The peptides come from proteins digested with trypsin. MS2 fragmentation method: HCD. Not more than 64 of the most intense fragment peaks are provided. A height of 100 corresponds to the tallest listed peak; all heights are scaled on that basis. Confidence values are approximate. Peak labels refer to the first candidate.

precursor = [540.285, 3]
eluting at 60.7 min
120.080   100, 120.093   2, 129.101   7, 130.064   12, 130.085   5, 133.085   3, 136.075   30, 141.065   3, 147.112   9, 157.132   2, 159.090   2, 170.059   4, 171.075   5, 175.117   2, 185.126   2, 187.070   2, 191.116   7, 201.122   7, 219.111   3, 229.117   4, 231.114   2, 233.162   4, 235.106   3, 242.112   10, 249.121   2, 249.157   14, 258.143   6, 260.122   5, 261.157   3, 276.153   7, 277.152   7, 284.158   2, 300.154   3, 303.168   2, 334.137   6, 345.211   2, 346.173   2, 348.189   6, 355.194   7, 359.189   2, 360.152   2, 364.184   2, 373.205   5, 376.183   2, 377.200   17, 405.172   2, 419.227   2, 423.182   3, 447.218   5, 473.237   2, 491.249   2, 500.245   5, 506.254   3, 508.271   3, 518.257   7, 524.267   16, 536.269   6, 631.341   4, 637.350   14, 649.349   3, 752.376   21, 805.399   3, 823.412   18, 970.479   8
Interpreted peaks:
y1 +K: 147.112
y2 +E: 276.153
y3 +T: 377.200
y4 +F: 524.267
y5 +L: 637.350
y6 +D: 752.376
y7 +A: 823.412
y8 +F: 970.479
b2 +YL: 277.152
b3 +S: 364.184
b5 +TA: 536.269
b6 +L: 649.349
y1-H2O: 129.101
y1-NH3: 130.085
y2-H2O: 258.143
y3-H2O: 359.189
y4-H2O: 506.254
y7-H2O: 805.399
b3-H2O: 346.173
b4-H2O: 447.218
b5-H2O: 518.257
b6-H2O: 631.341
a2: 249.157
a5: 508.271
int AL-CO: 157.132
int AL: 185.126
int AD: 187.070
int FA-CO: 191.116
int LS: 201.122
int FA: 219.111
int DL: 229.117
int LF-CO: 233.162
int STA-H2O: 242.112
int FT: 249.121
int STA: 260.122
int LF: 261.157
int ADL: 300.154
int FAD: 334.137
int LSTA: 373.205
int DLF: 376.183
int LFTE: 491.249
imm(F): 120.080
imm(Y): 136.075
Proposed sequence: YLSTALFADLFTEK
Assignment confidence: 99%
Monoisotopic mass: 1617.8290 Da; Backbone bonds with an ion: 11 of 13; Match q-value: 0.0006